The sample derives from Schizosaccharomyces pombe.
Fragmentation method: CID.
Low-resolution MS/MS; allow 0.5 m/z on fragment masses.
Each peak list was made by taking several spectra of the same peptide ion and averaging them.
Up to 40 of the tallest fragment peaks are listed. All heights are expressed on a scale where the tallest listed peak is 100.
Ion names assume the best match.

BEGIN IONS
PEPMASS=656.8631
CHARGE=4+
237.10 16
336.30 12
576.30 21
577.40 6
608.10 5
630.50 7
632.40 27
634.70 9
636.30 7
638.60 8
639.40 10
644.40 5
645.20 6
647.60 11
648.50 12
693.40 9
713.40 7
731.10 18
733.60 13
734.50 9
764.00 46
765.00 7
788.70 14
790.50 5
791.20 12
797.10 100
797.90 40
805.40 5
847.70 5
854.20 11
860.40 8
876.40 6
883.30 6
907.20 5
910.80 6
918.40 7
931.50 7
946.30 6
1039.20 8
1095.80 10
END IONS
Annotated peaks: y6 (576.30), y7 (713.40), y8 (860.40), y9 (931.50), y14++ (733.60), y16++ (854.20), y17++ (910.80), y18++ (946.30), y20++ (1039.20), y20+++ (693.40), y21++ (1095.80), y21+++ (731.10), y22+++ (764.00), b2 (237.10), b3 (336.30), b8 (805.40), b15++ (791.20), b16++ (847.70), b17++ (883.30), y23+++ or y15++ (797.10), y6 iso1 (577.40)
Ranking:
1) VHVVLDAALIQHNGLLAFHPSSSAK 99%
Mods: none | Chemical formula: C119H190N34O33 | Monoisotopic mass: 2623.4235 Da | Bond coverage: 13 of 24 | Species: Schizosaccharomyces pombe | Stretches of unproven order: V1-H2, D6-A7, I10-Q11, H12-L15, P20-K25